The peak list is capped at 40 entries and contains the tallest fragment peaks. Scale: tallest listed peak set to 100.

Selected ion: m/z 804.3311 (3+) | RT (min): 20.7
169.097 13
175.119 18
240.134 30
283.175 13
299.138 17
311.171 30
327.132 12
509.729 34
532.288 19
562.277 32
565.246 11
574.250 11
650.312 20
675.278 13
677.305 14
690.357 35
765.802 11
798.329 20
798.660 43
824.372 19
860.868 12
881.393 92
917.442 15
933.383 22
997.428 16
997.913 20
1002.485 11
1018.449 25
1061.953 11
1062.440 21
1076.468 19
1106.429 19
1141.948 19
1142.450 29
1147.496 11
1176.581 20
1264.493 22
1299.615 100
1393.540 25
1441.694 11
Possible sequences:
#1 KAGC[Carbamidomethyl]EC[Carbamidomethyl]LNESDEHGFDNC[Carbamidomethyl]LR - almost certain, 99%
Cleavages seen: 10 of 19
Protein: Thioredoxin-like protein 1 (TXNL1, O43396)
Protein positions: 132-151
Taxon: Homo sapiens
Neutral mass: 2409.971 Da
Order taken from the database: G3-E9, S10-D11, N17-L19
Fragment matches: y1 = 175.119 | b3-NH3 = 240.134 | y8²⁺ = 509.729 | y4 = 562.277 | y9-H2O²⁺ = 565.246 | y9²⁺ = 574.250 | y11²⁺ = 675.278 | y5 = 677.305 | b13²⁺ = 765.802 | p-H2O³⁺ = 798.329 | p-NH3³⁺ = 798.660 | y6 = 824.372 | y7 = 881.393 | y8 = 1018.449 | b9 = 1062.440 | y18²⁺ = 1106.429 | y19²⁺ = 1141.948 | y19²⁺ iso1 = 1142.450 | y9 = 1147.496 | b11 = 1264.493 | b12 = 1393.540

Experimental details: The material is from Homo sapiens. Experimental condition: run type: fraction series; strain: MHCC97H; material: cells; health: hepatocellular carcinoma; method: Q Exactive, data-dependent LC-MS/MS; fraction: fraction 19. The data were collected using HCD fragmentation.